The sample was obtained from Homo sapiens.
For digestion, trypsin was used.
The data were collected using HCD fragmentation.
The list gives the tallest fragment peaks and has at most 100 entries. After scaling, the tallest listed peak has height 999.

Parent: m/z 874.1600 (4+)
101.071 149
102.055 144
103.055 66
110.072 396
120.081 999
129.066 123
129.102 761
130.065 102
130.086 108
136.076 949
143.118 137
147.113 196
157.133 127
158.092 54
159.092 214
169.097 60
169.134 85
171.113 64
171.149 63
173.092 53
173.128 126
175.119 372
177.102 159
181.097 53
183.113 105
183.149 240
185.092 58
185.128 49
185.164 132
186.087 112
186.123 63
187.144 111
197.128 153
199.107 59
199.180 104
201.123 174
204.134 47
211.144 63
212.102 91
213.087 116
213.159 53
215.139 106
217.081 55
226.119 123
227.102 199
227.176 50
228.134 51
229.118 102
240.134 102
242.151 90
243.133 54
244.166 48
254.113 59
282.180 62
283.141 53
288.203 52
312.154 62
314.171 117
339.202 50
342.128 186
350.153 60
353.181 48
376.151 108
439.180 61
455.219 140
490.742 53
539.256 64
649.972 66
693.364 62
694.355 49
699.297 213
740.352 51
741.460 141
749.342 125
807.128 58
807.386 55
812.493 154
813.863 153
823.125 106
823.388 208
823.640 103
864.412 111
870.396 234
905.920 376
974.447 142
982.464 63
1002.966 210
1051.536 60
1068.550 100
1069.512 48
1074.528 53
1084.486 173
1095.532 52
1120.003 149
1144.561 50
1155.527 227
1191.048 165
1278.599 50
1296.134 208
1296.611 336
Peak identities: imm(Q) at 101.07; imm(E) at 102.06; imm(H) at 110.07; imm(F) at 120.08; imm(Y) at 136.08; int LA-CO at 157.13; y1-NH3 at 158.09; imm(W) at 159.09; y1 at 175.12; a2 at 177.10; int PL-CO at 183.15; int LA at 185.13; int PE-CO at 199.11; int DL-CO at 201.12; int PL at 211.14; int LE-CO at 215.14; int ES at 217.08; int PE at 227.10; int DL at 229.12; int LE at 243.13; int PLA at 282.18; int ALE at 314.17; int PED at 342.13; int DLM[Oxidation] at 376.15; int PPED at 439.18; y9++ at 539.26; y16+++ at 649.97; int PPEDLM[Oxidation] at 699.30; y12++ at 749.34; y13++ at 813.86; y23+++ at 864.41; y14++ at 870.40; y15++ at 905.92; y16++ at 974.45; y17++ at 1002.97; y18++ at 1084.49; b10-H2O at 1095.53; y19++ at 1120.00; y20++ at 1155.53; y21++ at 1191.05; y23++ at 1296.13
Proposed peptide: GFPPEDLM[Oxidation]PLAAAYGHALEQYEGESWRESAR
Probability correct: 0.90
Mass error: +1.8 ppm
Taxon: Homo sapiens
Observed mass: 3492.611 Da
Order not fixed by the main ion series: G1-M8, P9-L10, Q20-E22, G23-A30